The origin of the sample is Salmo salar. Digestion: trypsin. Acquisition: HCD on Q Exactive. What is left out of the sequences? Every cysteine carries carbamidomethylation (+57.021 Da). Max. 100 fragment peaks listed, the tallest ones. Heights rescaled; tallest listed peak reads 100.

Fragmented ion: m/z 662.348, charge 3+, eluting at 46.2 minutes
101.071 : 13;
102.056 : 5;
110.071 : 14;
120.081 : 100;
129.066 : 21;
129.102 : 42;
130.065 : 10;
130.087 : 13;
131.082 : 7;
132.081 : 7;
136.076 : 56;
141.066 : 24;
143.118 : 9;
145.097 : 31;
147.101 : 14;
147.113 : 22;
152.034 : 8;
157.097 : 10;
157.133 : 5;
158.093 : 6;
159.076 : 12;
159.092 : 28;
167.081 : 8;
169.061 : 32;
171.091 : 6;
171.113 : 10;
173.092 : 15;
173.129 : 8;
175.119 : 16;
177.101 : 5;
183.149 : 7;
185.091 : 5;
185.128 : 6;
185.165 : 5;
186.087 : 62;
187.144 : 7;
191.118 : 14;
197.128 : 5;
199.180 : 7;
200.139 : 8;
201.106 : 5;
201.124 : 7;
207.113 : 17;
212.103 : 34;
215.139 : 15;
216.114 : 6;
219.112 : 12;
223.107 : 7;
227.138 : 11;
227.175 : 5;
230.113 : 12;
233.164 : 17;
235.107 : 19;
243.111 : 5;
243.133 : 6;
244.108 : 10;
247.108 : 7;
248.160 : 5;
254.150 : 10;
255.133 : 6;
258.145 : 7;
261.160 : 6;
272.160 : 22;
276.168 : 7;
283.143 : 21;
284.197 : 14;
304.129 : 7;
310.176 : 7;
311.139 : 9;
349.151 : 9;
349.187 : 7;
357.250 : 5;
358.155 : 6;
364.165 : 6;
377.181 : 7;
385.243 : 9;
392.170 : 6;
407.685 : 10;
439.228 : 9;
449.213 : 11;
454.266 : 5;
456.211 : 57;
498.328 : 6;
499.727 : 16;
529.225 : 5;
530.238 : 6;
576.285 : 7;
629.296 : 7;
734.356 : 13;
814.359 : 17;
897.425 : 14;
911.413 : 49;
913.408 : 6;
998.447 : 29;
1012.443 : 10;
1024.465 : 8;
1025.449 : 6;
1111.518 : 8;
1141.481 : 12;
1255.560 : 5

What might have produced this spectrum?
GTAFLTGLLLSPPTSHGCR
ID confidence: confident
Next best: none close

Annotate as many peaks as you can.
- 110.071: H immonium
- 120.081: F immonium
- 131.082: a2
- 141.066: b2-H2O
- 158.093: y1-NH3
- 159.076: b2
- 175.119: y1
- 212.103: b3-H2O
- 230.113: b3
- 254.150: internal LTG-H2O
- 272.160: internal LTG
- 284.197: internal GLL
- 349.187: a4
- 377.181: b4
- 385.243: internal LTGL
- 392.170: y3
- 407.685: y7++
- 456.211: y8++
- 499.727: y9++
- 529.225: y4
- 814.359: y7
- 911.413: y8
- 998.447: y9
- 1111.518: y10

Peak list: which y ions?
y1, y3, y4, y7, y8, y9 and y10.